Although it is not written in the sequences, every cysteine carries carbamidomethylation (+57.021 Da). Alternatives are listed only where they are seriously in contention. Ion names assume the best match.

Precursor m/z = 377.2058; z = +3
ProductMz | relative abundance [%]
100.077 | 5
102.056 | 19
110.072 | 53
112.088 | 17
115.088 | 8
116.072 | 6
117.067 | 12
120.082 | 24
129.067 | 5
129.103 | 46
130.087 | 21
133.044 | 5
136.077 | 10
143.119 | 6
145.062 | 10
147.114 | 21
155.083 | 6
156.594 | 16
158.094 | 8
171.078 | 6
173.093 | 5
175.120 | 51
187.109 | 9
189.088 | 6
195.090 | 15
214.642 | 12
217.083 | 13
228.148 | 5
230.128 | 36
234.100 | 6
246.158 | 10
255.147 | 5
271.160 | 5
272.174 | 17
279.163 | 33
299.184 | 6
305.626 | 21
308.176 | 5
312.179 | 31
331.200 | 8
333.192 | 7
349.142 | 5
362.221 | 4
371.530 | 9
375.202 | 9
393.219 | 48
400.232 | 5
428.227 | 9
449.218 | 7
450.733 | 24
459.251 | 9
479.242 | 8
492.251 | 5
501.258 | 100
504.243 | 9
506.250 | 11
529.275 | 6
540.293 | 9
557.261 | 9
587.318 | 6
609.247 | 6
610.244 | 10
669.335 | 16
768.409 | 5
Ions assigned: 102.056: imm(E); 112.088: imm(R-NH3); 158.094: y1-NH3; 173.093: b3²⁺; 175.120: y1; 214.642: y3²⁺; 255.147: y2-NH3; 272.174: y2; 279.163: y4²⁺; 371.530: prec-NH3³⁺; 393.219: y6²⁺; 450.733: y7²⁺; 492.251: y8-H2O²⁺; 501.258: y8²⁺; 540.293: y4-NH3; 669.335: y5-NH3; 768.409: y6-NH3
Candidate: KTDVEERPR
Chance of being right: 99%
Runners-up: -
Calculated monoisotopic mass: 1128.5887 Da; Error: +6.0 ppm; Bonds covered: 7 of 8; Source protein: Helicase-like transcription factor (HLTF, Q14527); Protein positions: 468-476; Stretches of unproven order: V4-E5

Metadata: The material is from Homo sapiens. Experimental condition: material: cell line; strain: IOSE397. Digestion was done with trypsin. The experiment used HCD for fragmentation.